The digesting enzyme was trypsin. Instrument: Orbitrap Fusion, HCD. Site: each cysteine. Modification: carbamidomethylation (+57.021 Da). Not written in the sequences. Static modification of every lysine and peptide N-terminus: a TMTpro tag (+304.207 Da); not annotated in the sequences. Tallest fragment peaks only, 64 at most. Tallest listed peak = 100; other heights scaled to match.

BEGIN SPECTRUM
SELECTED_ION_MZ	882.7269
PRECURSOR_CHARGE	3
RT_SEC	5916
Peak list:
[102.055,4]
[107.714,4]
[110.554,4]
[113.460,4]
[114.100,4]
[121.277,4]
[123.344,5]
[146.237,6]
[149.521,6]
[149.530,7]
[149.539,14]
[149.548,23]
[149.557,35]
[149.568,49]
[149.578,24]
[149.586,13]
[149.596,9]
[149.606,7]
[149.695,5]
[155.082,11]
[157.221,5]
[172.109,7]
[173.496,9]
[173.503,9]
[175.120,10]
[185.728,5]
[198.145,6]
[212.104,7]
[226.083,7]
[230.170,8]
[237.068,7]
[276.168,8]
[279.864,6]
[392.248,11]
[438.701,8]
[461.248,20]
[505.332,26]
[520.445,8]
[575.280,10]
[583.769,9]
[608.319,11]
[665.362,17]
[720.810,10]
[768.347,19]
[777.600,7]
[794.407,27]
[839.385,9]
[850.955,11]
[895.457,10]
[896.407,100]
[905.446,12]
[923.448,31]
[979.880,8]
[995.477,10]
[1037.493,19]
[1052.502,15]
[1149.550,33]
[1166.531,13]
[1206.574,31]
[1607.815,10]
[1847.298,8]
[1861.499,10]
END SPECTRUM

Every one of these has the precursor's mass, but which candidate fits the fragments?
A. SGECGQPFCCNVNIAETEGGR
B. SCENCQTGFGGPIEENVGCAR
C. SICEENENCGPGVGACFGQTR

Answer C: SICEENENCGPGVGACFGQTR.

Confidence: 99%
Identified fragments:
immonium E	102.055
internal GP	155.082
y1	175.120
internal GPG	212.104
y2	276.168
b1	392.248
y4	461.248
b2	505.332
y11^2	575.280
y5	608.319
b3	665.362
y6	768.347
b4	794.407
y7	839.385
a5	895.457
y8	896.407
b5-18	905.446
b5	923.448
y9	995.477
b6	1037.493
y10	1052.502
y11	1149.550
b7	1166.531
y12	1206.574